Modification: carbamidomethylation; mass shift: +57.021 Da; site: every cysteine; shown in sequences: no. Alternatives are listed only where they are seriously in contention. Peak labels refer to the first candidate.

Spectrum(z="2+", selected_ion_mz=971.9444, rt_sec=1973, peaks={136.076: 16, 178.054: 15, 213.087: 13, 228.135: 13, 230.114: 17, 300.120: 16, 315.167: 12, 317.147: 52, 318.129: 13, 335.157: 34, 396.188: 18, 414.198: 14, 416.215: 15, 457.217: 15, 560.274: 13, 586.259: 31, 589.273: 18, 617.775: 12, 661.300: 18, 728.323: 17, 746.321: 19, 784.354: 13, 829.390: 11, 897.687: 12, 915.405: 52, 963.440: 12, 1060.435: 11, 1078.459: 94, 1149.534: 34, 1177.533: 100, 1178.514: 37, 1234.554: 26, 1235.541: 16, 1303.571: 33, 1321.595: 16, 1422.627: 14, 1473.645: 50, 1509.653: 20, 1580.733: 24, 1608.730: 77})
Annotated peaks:
y3	335.157
b4	457.217
b5	586.259
b7	784.354
b8	915.405
b9	1078.459
b10	1177.533
b10++	589.273
b11	1234.554
b11++	617.775
b12	1321.595
b12++	661.300
b13	1422.627
b14	1509.653
b15	1608.730
y3-H2O	317.147
y3-NH3	318.129
y4-H2O	416.215
b9-H2O	1060.435
b12-H2O	1303.571
b14-H2O++	746.321
a10	1149.534
a15	1580.733
prec-NH3++	963.440
int. VQ	228.135
int. QT	230.114
int. SVQ	315.167
immonium Y	136.076
Proposed peptide: EGNREPTMYVGSTSVQTS
ID confidence: 99%
Chemical formula: C79H127N23O32S | Calculated monoisotopic mass: 1941.8738 Da | Bonds covered: 11 of 17 | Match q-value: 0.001 | Protein: Complement C1s subcomponent (C1S, P09871) | Taxon: Homo sapiens | Observed mass: 1941.874 Da

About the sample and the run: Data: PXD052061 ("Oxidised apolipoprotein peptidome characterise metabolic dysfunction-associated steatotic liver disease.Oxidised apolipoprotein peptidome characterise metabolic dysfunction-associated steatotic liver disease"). The sample comes from Homo sapiens. Peptides analyzed as is, no protease digest. The spectra were recorded on Q Exactive.